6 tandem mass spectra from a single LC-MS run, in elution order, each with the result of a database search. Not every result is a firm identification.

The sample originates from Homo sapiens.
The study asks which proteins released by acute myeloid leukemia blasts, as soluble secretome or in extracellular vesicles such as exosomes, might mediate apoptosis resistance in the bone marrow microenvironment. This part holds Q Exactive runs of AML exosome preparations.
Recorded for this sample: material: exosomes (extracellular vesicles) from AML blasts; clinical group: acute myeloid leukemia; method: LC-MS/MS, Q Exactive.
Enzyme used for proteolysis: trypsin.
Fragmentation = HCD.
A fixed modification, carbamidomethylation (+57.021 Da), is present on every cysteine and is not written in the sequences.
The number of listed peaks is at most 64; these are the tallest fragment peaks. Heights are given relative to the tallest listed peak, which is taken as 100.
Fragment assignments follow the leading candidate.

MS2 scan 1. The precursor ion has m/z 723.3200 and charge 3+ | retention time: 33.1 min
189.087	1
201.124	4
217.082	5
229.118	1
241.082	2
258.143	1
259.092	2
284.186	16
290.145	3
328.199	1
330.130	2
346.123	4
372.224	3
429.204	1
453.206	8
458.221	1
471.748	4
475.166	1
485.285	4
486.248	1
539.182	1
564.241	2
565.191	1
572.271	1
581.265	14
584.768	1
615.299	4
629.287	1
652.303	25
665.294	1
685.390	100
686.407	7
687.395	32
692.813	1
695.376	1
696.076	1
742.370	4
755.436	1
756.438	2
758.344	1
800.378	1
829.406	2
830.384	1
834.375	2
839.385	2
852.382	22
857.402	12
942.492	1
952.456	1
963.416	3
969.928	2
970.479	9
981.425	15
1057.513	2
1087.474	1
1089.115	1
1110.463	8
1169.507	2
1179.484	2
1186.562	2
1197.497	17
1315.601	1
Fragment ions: 290.15 y2, 453.21 y3, 581.27 y4, 652.30 y5, 852.38 y7, 981.43 y8, 1110.46 y9, 1197.50 y10, 969.93 y18^2, 229.12 b2, 486.25 b4, 615.30 b5, 800.38 b8, 857.40 b9, 429.20 b9^2, 970.48 b10, 1057.51 b11, 1186.56 b12, 1315.60 b13, 758.34 b15^2, 564.24 y4-17, 834.38 y7-18, 963.42 y8-18, 1179.48 y10-18, 839.39 b9-18, 952.46 b10-18, 584.77 b12-18^2, 201.12 a2, 829.41 a9, 942.49 a10, 189.09 internal SE-28, 217.08 internal SE, 241.08 internal EE-18, 258.14 internal EK, 259.09 internal EE, 330.13 internal EEA, 346.12 internal SEE, 458.22 internal KEEA, 475.17 internal SEEE
Candidate: VEKEEAGGGISEEEAAQYDR as its M+1 isotope, 0.90
Chemical formula: C89H139N25O38; Share of listed intensity explained: 50%; Cleavages seen: 13 of 19; Organism: Homo sapiens; Neutral mass: 2166.938 Da (M+1 peak)

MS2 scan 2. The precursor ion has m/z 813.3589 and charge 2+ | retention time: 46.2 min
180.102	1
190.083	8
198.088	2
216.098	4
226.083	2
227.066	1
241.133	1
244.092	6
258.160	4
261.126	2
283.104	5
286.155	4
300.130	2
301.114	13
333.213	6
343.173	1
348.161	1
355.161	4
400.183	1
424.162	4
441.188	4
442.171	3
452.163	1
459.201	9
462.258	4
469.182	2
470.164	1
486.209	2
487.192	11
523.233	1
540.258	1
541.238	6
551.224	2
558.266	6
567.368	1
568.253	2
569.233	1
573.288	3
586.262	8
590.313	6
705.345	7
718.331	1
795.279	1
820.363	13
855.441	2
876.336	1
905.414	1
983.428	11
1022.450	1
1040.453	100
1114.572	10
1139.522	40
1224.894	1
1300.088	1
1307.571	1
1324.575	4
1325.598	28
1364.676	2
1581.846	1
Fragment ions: 333.21 y3, 462.26 y4, 590.31 y5, 705.35 y6, 820.36 y7, 983.43 y8, 1040.45 y9, 1139.52 y10, 1325.60 y11, 301.11 b3, 487.19 b4, 586.26 b5, 573.29 y5-17, 1022.45 y9-18, 718.33 y12-18^2, 283.10 b3-18, 469.18 b4-18, 470.16 b4-17, 568.25 b5-18, 569.23 b5-17, 459.20 a4, 558.27 a5, 216.10 internal N(deam)Q-28, 244.09 internal N(deam)Q, 258.16 internal WV-28, 286.16 internal WV
Candidate: GN(deam)QWVGYDDQESVK, 0.90; or GNQ(deam)WVGYDDQESVK, 0.05
The site of the modification is ambiguous.
Chemical formula: C70H100N18O27; Precursor mass error: +1.7 ppm; Share of listed intensity explained: 79%; Cleavages seen: 9 of 13; Organism: Homo sapiens; Neutral mass: 1624.703 Da

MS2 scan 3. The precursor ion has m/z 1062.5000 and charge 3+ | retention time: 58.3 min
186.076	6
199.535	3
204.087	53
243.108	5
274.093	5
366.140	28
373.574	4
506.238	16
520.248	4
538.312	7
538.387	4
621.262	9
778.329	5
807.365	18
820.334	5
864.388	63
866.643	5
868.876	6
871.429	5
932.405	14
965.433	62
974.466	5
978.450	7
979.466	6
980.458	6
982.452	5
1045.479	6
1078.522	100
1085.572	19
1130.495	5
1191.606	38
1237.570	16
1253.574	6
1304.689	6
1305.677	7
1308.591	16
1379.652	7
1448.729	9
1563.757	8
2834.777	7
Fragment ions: 506.24 y4, 621.26 y5, 807.37 y7, 864.39 y8, 965.43 y9, 1078.52 y10, 1191.61 y11, 1304.69 y12, 1448.73 y14, 1563.76 y15, 974.47 y19^2, 978.45 b10, 1237.57 b12, 1308.59 b13, 1379.65 b14, 868.88 b17^2, 932.41 b19-17^2, 1045.48 b21-17^2, 243.11 internal NQ
Candidate: GTEGHQGPLTCVAANQDGSLILTGSVDCQAK as its M+1 isotope, 0.40; or GTEGHQGPLTCVAAN(deam)QDGSLILTGSVDCQAK, 0.30; or GTEGHQGPLTCVAANQ(deam)DGSLILTGSVDCQAK, 0.20
Organism: Homo sapiens; Neutral mass: 3184.478 Da (M+1 peak)

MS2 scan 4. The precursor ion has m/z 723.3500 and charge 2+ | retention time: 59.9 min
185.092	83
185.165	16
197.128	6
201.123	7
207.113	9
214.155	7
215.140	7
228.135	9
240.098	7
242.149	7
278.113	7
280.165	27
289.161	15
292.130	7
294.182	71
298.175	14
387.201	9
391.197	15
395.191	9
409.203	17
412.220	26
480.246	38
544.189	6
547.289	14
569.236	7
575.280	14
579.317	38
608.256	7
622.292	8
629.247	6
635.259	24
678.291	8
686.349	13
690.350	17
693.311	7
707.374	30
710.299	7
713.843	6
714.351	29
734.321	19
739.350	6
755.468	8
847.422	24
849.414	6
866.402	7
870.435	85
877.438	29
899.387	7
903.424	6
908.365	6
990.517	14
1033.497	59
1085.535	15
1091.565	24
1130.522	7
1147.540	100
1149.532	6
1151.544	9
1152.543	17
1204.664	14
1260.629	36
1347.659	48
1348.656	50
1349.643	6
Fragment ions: 294.18 y2, 409.20 y3, 480.25 y4, 579.32 y5, 707.37 y6, 870.44 y7, 1033.50 y8, 1147.54 y9, 1260.63 y10, 1347.66 y11, 185.09 b2, 298.18 b3, 412.22 b4, 575.28 b5, 866.40 b7, 1151.54 b10, 391.20 y3-18, 690.35 y6-17, 1130.52 y9-17, 280.17 b3-18, 395.19 b4-17, 547.29 a5, 714.35 p-17^2, 201.12 internal SI, 228.14 internal IN, 278.11 internal NY, 292.13 internal YQ, 569.24 internal NYYQ, 1152.54 b10 13C, 1348.66 y11 13C
Candidate: PSINYYQVADFK as its M+1 isotope, 0.90
Chemical formula: C68H97N15O20; Share of listed intensity explained: 71%; Cleavages seen: 10 of 11; Organism: Homo sapiens; Neutral mass: 1444.685 Da (M+1 peak)

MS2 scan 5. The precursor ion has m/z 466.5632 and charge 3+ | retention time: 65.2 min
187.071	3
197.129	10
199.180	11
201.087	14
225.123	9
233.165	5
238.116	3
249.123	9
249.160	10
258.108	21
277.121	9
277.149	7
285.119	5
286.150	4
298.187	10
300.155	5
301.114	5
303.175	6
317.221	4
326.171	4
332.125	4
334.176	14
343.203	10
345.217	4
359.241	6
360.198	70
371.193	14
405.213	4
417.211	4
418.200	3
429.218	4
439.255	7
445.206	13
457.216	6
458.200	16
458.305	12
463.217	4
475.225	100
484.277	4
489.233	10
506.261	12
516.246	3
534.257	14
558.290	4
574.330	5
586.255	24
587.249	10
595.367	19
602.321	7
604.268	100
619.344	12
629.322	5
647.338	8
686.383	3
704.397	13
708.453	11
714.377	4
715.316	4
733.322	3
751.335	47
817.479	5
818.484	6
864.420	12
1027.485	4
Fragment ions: 303.18 y2, 360.20 y3, 475.23 y4, 238.12 y4^2, 604.27 y5, 751.34 y6, 864.42 y7, 1027.49 y8, 201.09 b2, 258.11 b3, 371.19 b4, 534.26 b5, 647.34 b6, 286.15 y2-17, 457.22 y4-18, 458.20 y4-17, 586.26 y5-18, 733.32 y6-18, 516.25 b5-18, 629.32 b6-18, 506.26 a5, 619.34 a6, 187.07 internal EG, 249.12 internal FE-28, 277.12 internal FE, 300.16 internal EGL, 301.11 internal N(deam)GQ, 334.18 internal GLY, 463.22 internal EGLY
Candidate: AEGLYLFEN(deam)GQR, 0.99
Chemical formula: C62H92N16O21; Precursor mass error: +3.9 ppm; Share of listed intensity explained: 69%; Cleavages seen: 9 of 11; Organism: Homo sapiens; Neutral mass: 1396.668 Da

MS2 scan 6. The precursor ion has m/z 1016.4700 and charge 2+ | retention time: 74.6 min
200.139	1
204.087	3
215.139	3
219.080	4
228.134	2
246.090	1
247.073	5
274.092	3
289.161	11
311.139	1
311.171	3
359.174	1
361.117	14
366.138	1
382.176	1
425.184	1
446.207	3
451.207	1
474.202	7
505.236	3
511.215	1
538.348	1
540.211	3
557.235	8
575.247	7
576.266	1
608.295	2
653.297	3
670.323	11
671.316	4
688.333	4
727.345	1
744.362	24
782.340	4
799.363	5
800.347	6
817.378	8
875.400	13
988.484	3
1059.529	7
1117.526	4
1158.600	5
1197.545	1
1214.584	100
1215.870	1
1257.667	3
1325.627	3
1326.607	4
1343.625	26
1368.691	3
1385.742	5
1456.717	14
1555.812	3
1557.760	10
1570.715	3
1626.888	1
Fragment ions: 289.16 y2, 505.24 y4, 576.27 y5, 744.36 y7, 875.40 y8, 988.48 y9, 1117.53 y10, 1214.58 y11, 1343.63 y12, 1456.72 y13, 1557.76 y14, 247.07 b2, 361.12 b3, 474.20 b4, 575.25 b5, 688.33 b6, 817.38 b7, 727.35 y7-17, 1197.55 y11-17, 1325.63 y12-18, 1326.61 y12-17, 557.24 b5-18, 670.32 b6-18, 799.36 b7-18, 800.35 b7-17, 219.08 a2, 446.21 a4, 200.14 internal NL-28, 215.14 internal LT, 228.13 internal NL, 246.09 internal MN, 359.17 internal MNL
Candidate: DMNLTLEPEIMPAATDNR as its M+1 isotope, 0.90
Chemical formula: C84H139N23O31S2; Share of listed intensity explained: 83%; Cleavages seen: 13 of 17; Organism: Homo sapiens; Neutral mass: 2030.925 Da (M+1 peak)